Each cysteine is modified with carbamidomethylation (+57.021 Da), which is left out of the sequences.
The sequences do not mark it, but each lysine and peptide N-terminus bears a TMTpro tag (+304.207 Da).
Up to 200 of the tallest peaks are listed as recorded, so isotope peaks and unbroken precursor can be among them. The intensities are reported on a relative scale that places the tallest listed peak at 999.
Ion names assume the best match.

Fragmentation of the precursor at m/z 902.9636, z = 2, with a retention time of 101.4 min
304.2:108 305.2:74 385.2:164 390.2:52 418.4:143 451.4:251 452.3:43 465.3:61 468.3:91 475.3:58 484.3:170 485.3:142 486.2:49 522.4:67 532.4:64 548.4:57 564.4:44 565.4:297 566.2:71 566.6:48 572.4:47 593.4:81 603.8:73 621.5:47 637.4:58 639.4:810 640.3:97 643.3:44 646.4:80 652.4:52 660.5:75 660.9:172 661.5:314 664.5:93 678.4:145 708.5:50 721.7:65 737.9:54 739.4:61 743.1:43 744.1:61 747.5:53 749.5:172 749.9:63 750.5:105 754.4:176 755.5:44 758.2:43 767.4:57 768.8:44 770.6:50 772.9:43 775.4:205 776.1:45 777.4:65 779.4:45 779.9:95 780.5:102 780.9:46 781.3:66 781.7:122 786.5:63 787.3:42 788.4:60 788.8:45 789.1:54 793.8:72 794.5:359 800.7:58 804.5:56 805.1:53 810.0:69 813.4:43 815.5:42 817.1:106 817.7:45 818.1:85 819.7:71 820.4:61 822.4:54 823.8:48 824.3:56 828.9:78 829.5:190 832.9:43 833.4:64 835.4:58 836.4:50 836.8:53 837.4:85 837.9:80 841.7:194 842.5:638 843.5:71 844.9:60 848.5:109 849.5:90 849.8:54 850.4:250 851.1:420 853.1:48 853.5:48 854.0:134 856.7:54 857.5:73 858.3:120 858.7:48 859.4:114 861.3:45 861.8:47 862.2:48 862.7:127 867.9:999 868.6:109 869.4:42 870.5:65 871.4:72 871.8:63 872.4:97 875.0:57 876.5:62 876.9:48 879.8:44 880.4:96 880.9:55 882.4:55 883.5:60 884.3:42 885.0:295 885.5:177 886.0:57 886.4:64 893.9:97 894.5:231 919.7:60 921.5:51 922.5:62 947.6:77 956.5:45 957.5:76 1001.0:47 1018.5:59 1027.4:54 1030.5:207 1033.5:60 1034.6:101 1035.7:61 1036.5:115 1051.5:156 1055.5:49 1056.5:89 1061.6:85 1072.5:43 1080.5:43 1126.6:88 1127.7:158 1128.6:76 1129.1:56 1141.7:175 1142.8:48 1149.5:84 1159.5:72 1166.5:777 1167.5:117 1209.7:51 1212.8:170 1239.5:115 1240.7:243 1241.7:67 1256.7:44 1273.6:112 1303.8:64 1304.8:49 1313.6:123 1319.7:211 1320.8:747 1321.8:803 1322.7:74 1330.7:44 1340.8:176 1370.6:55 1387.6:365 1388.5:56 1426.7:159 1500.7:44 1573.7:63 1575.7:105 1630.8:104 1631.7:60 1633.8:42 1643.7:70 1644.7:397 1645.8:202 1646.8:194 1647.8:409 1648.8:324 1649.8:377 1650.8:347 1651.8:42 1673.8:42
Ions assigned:
ion	m/z
y5	639.4
y6 +D	754.4
y7 +E	883.5
y8 +F	1030.5
y9 +E	1159.5
y10 +N	1273.6
y11 +N	1387.6
b1 +L	418.4
b2 +N	532.4
b3 +N	646.4
b4 +E	775.4
b5 +F	922.5
b6 +E	1051.5
b7 +D	1166.5
b8 +F	1313.6
b9 +L	1426.7
b10 +F	1573.7
b11 +G	1630.8
y4-NH3	475.3
y11-NH3	1370.6
b6-H2O	1033.5
b6-NH3	1034.6
b7-NH3	1149.5
a1	390.2
a4	747.5
precursor-H2O^2	893.9
y5 13C	640.3
y6 13C	755.5
y7 13C	884.3
b6-NH3 13C	1035.7
b7 13C	1167.5
y11 13C	1388.5
b11 13C	1631.7
Proposed sequence: LNNEFEDFLFGR (99%)
Molecular formula: C77[13C]7H122N18[15N]2O24
Mass error: +0.6 ppm
Share of listed intensity explained: 20%
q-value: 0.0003

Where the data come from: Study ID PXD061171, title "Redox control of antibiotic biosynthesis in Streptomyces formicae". The sample was taken from Streptomyces formicae. The sample: material: whole-cell biomass; medium: SFM agar; time: 5 days growth. Proteolysis was carried out with trypsin. For these measurements the instrument was Orbitrap Eclipse and fragmentation was done by CID. Fragment masses are of low resolution, good to about 0.5 m/z.